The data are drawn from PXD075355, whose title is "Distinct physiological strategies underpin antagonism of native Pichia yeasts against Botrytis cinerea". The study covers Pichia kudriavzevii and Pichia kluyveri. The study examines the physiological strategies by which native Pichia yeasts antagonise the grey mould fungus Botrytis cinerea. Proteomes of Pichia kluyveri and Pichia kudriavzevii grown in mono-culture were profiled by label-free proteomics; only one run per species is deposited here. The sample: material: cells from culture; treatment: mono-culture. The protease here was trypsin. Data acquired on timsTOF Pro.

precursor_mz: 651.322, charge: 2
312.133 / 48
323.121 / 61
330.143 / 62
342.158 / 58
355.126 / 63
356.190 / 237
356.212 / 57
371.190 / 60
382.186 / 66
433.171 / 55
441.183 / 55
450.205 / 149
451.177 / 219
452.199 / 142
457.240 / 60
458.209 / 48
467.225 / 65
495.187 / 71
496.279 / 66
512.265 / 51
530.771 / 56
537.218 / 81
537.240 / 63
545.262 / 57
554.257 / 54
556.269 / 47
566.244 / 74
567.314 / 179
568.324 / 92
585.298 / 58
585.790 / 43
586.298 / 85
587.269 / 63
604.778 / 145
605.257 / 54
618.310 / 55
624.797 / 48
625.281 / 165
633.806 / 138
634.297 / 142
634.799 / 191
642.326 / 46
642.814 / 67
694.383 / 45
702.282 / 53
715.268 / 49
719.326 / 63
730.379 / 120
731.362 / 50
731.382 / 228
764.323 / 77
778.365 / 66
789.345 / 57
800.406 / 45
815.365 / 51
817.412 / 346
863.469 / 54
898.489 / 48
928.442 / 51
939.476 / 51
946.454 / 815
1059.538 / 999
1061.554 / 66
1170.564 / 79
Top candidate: NQLESYAYSVK
Confidence: confident
Modifications: none; Calculated mass: 1300.6299 Da; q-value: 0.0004
Matched peaks:
m/z 496.279: y4
m/z 567.314: y5
m/z 730.379: y6
m/z 817.412: y7
m/z 946.454: y8
m/z 1059.538: y9
m/z 356.190: b3
m/z 928.442: y8-H2O
m/z 1170.564: y10-NH3
m/z 585.298: y10-H2O++
m/z 585.790: y10-NH3++
m/z 467.225: b4-H2O
m/z 554.257: b5-H2O
m/z 789.345: b7-NH3
m/z 642.814: prec-NH3++
m/z 371.190: internal-QLE